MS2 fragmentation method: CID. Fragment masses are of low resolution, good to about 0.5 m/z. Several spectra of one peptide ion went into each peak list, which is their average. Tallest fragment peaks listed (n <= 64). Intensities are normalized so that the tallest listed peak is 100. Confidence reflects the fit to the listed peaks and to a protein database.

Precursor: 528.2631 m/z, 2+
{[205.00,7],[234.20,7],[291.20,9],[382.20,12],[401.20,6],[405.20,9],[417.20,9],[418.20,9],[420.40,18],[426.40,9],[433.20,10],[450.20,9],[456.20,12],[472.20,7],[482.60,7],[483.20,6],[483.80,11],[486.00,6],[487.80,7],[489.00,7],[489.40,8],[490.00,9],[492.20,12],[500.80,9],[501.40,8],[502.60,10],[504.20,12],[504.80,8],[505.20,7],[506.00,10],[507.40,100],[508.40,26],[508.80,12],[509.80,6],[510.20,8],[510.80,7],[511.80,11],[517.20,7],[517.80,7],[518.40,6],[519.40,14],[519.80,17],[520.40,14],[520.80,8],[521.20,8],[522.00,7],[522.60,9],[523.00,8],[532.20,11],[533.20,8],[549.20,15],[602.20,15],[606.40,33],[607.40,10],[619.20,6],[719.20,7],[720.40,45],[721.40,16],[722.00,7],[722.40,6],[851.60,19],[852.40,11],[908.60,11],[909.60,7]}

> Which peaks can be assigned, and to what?
234.20 y2; 420.40 y4; 426.40 y8(2+); 433.20 b4-NH3; 450.20 b4; 489.40 y5-H2O; 507.40 y5; 508.40 y5 M+1; 519.40 precursor-H2O(2+); 549.20 b5; 606.40 y6; 607.40 y6 M+1; 720.40 y7; 721.40 y7 M+1; 851.60 y8; 852.40 y8 M+1; 908.60 y9

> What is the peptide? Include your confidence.
FGMNVSSVSK, 0.99